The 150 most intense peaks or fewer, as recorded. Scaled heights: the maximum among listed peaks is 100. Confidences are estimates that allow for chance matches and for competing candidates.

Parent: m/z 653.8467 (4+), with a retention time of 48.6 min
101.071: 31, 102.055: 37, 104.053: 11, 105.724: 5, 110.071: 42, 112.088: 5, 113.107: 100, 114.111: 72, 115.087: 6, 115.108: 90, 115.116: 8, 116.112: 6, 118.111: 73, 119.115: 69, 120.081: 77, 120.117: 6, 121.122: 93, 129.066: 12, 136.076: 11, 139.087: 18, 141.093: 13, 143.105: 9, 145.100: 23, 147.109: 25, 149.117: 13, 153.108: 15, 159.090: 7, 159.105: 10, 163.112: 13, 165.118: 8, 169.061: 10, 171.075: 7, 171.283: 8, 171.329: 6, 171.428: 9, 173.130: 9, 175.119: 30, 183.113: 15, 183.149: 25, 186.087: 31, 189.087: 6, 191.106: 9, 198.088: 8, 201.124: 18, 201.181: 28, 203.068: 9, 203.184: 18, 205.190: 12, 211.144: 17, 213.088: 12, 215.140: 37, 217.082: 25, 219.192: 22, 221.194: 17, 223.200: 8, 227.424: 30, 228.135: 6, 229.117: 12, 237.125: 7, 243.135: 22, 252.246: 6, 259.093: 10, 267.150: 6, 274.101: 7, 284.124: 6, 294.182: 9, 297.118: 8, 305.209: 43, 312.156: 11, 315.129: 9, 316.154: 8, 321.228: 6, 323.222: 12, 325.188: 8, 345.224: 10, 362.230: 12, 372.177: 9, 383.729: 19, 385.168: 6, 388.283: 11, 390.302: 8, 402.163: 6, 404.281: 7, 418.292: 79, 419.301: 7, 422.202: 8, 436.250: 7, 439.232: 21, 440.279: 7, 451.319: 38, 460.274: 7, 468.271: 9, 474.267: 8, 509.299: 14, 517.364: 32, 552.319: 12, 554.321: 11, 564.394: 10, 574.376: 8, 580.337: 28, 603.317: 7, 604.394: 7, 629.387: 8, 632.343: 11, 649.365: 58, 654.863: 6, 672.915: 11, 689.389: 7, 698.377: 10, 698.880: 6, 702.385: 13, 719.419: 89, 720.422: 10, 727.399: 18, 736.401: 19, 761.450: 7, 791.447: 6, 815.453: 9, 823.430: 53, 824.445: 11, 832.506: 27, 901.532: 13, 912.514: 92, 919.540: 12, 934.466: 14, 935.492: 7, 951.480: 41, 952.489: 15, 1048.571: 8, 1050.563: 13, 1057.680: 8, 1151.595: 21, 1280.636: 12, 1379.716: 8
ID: [iTRAQ8plex]-IVSDISEGQVETVQSSPITYR, probability 99%
Mods: an iTRAQ 8-plex tag on the N-terminus
Monoisotopic mass: 2611.3648 Da
Precursor mass error: -2.7 ppm
Explained intensity: 49%
Bonds covered: 18 of 20
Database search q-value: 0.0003
Measured neutral mass: 2611.358 Da
Labelled peaks:
113.107 → reporter
121.122 → reporter
115.108 → reporter
719.419 → b4
418.292 → b1
118.111 → reporter
114.111 → reporter
119.115 → reporter
649.365 → y5
823.430 → y7
951.480 → y8
102.055 → E immonium
517.364 → b2
101.071 → Q immonium
175.119 → y1
832.506 → b5
439.232 → y3
1151.595 → y10
736.401 → y6
952.489 → y8+i
934.466 → y8-NH3
901.532 → b6-H2O
1050.563 → y9
552.319 → y4
919.540 → b6
1280.636 → y11
632.343 → y5-NH3
136.076 → Y immonium
720.422 → b4+i
315.129 → int. EGQ
325.188 → y5^2
1379.716 → y12
390.302 → a1
115.116 → reporter
1048.571 → b7
297.118 → int. EGQ-H2O
422.202 → y3-NH3
274.101 → int. SEG
604.394 → b3
116.112 → reporter
402.163 → int. SEGQ
120.117 → reporter
112.088 → R-NH3 immonium

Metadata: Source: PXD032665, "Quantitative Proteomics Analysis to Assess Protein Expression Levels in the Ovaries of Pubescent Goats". Derived from Capra hircus. Experimental condition: strain: Anhui white goat; material: ovary; itraq mix: prepubertal and pubertal ovaries. The peptides result from digestion with trypsin. Which instrument? Q Exactive HF.